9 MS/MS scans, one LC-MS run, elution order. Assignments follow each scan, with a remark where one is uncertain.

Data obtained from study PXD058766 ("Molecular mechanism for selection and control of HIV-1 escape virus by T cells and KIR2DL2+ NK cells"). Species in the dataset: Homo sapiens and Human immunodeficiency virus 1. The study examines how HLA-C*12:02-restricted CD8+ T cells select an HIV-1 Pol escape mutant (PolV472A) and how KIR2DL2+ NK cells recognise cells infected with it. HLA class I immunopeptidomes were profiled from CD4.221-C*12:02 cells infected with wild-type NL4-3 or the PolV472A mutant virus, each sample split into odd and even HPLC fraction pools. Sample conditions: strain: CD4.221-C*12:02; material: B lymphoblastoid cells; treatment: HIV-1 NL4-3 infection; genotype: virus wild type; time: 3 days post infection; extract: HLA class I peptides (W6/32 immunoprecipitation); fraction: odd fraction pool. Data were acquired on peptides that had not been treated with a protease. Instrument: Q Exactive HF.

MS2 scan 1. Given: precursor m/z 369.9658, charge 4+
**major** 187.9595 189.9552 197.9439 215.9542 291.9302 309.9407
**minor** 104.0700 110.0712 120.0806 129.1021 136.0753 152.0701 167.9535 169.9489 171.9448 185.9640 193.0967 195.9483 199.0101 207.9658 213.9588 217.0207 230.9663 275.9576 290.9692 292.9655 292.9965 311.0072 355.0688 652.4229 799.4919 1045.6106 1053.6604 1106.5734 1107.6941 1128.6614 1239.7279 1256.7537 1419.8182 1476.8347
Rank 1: GYKNSKFHRVIK (prob. 90%)
Peak identities: y5+ (652.4229), y6+ +F (799.4919), y9+ +NSK (1128.6614), y10+ +K (1256.7537), y11+ +Y (1419.8182), y1-H2O+ (129.1021), y10-NH3+ (1239.7279), a2+ (193.0967), precursor+ (1476.8347), imm. H (110.0712), imm. F (120.0806), imm. Y (136.0753)

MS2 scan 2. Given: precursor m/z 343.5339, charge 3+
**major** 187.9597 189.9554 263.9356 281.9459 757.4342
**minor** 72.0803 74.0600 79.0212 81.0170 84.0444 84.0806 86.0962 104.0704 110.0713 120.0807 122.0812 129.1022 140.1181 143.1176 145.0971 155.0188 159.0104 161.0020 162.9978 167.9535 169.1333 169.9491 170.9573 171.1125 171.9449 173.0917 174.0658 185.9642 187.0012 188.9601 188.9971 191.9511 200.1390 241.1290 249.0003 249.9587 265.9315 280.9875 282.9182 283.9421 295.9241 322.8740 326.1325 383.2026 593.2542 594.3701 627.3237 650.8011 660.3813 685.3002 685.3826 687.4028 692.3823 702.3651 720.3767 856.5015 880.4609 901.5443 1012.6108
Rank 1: TAVPPKRPY (prob. 60%) or something else (prob. 40%)
Peak identities: y5+ (660.3813), y6+ +P (757.4342), y7+ +V (856.5015), b2+ +TA (173.0917), a1+ (74.0600), a2+ (145.0971), imm. V (72.0803), imm. K-NH3 (84.0806)

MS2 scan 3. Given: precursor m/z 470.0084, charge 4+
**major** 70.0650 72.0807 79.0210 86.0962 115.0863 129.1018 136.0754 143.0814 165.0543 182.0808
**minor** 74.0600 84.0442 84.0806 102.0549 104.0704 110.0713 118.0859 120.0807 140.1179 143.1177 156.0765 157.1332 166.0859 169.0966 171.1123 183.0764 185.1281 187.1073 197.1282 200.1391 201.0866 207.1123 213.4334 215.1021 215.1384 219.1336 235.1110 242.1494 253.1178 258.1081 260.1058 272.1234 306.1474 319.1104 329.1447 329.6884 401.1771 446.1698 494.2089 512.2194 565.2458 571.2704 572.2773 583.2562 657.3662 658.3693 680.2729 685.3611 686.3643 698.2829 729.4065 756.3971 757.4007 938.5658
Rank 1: AELSRQKREADARLSF (prob. 40%) or something else (prob. 60%)
Peak identities: y1+ +F (166.0859), y2+ +S (253.1178), b2+ +AE (201.0866), b6+ (685.3611), b13++ (756.3971), b2-H2O+ (183.0764), a6+ (657.3662), imm. E-H2O (84.0442), imm. K-NH3 (84.0806), imm. L/I (86.0962), imm. E (102.0549), imm. F (120.0807)

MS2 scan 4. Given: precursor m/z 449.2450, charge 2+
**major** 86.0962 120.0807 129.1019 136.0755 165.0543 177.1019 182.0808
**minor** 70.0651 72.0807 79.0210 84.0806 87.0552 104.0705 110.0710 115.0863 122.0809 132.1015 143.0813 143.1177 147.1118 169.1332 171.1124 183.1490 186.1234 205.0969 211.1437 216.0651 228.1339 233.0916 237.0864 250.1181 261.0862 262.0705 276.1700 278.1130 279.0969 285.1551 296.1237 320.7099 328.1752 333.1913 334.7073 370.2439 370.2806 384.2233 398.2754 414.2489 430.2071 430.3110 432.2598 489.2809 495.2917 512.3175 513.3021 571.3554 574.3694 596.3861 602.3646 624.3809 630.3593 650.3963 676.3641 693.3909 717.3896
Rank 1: GFKVGINY (prob. 95%)
Peak identities: y1+ +Y (182.0808), y2+ +N (296.1237), y6+ (693.3909), b2+ +GF (205.0969), b3+ +K (333.1913), b4+ +V (432.2598), b5+ +G (489.2809), b6+ +I (602.3646), y2-H2O+ (278.1130), y2-NH3+ (279.0969), y6-NH3+ (676.3641), b4-H2O+ (414.2489), a2+ (177.1019), a6+ (574.3694), internal GI-CO (143.1177), internal GI (171.1124), internal IN (228.1339), internal FK (276.1700), internal GIN (285.1551), internal VGIN (384.2233), internal KVGI (398.2754), imm. V (72.0807), imm. K-NH3 (84.0806), imm. L/I (86.0962), imm. N (87.0552), imm. F (120.0807), imm. Y (136.0755)

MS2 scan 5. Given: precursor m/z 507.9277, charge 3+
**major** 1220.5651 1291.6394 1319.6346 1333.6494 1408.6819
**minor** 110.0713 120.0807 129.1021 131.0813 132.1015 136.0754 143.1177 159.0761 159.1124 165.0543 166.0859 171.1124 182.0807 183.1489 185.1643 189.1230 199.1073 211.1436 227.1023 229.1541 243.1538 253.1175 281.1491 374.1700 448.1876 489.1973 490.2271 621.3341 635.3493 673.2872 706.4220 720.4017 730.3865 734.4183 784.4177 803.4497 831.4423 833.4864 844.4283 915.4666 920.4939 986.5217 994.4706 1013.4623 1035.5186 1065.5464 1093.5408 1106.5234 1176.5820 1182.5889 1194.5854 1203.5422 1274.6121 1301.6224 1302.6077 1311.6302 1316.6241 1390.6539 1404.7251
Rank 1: unassigned

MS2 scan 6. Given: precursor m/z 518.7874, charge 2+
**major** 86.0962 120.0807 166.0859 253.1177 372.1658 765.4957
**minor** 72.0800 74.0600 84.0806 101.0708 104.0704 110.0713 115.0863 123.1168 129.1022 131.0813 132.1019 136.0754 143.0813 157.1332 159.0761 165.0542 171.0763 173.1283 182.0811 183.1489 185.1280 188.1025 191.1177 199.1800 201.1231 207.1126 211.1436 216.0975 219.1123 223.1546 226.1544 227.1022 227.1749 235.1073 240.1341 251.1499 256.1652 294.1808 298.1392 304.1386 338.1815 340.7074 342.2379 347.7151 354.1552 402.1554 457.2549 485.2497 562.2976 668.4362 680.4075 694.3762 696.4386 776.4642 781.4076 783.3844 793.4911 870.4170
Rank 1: AAISASLEKF (prob. 55%) or something else (prob. 45%)
Peak identities: y1+ +F (166.0859), y2+ +K (294.1808), y6+ (694.3762), y7+ +S (781.4076), b2+ +AA (143.0813), b3+ +I (256.1652), a2+ (115.0863), internal SA-CO (131.0813), internal AI-CO (157.1332), internal SA (159.0761), internal IS-CO (173.1283), internal AI (185.1280), internal IS (201.1231), imm. K-NH3 (84.0806), imm. L/I (86.0962), imm. F (120.0807)

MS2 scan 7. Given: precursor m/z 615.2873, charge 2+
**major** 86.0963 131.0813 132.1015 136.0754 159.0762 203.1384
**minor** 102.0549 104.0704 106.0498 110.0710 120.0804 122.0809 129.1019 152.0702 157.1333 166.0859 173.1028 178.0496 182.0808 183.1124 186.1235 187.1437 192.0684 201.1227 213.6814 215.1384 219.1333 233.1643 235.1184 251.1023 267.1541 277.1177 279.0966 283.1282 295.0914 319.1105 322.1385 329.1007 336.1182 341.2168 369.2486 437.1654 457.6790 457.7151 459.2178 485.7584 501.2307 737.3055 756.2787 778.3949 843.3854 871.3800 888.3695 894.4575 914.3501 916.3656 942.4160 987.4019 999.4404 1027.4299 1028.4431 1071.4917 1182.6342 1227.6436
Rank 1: no reliable match

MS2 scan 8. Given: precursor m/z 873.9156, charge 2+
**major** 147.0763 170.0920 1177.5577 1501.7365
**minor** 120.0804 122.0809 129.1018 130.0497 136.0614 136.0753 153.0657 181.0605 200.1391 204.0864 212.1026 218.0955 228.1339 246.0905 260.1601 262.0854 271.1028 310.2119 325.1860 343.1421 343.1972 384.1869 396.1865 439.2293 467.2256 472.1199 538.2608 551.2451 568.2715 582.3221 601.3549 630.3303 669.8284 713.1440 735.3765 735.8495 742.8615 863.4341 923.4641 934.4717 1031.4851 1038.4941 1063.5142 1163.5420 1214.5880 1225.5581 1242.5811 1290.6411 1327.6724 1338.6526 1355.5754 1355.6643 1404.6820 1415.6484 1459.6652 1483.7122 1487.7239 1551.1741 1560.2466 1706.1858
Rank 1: unassigned

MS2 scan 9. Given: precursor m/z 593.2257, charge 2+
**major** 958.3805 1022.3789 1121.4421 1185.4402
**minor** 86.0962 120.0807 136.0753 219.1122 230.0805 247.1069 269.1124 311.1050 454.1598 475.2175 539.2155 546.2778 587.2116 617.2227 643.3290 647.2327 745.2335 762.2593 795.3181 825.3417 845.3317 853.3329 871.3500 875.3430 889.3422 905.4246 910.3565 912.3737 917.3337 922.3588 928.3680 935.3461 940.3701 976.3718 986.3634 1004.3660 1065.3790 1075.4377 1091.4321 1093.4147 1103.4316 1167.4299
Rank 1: no confident match